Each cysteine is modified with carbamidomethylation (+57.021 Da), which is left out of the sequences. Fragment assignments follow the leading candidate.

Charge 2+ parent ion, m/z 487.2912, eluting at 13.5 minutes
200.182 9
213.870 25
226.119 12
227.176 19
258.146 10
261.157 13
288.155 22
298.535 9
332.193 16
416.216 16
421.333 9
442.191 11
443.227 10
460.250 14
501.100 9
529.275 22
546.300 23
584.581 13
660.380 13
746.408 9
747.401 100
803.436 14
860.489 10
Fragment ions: 227.18 = b_2 | 261.16 = y_2 | 288.16 = int(SK[Lactyl]) | 332.19 = y_3 | 416.22 = int(SK[Lactyl]Q) | 443.23 = y_4-NH3 | 460.25 = y_4 | 747.40 = y_6 | 860.49 = y_7
Proposed sequence: LISK[Lactyl]QANK - 90%
Formula: C42H76N12O14 | Error: +7.6 ppm | Share of listed intensity explained: 54% | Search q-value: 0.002 | Protein: E3 ubiquitin-protein ligase Hakai (CBLL1, Q75N03) | Position in protein: 30-37 | Species: Homo sapiens | Residues the ladder does not order: S3-K4, N7-K8

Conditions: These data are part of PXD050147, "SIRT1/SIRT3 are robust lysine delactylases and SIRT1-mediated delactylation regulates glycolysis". Sample from Homo sapiens. The study asks whether the sirtuins SIRT1 and SIRT3 remove lysine lactylation (Kla) and which proteins they target. Proteins from wild-type, SIRT1 knockout and SIRT3 knockout HepG2 cells were digested, and lactylated or acetylated peptides were enriched with pan-specific antibodies and quantified. Conditions of this sample: strain: HepG2; material: cells; health: hepatoblastoma; genotype: wild type; extract: lysine lactylation peptide enrichment (pan anti-Kla). Proteolysis: trypsin. The instrument was Q Exactive HF, and the fragmentation method was HCD.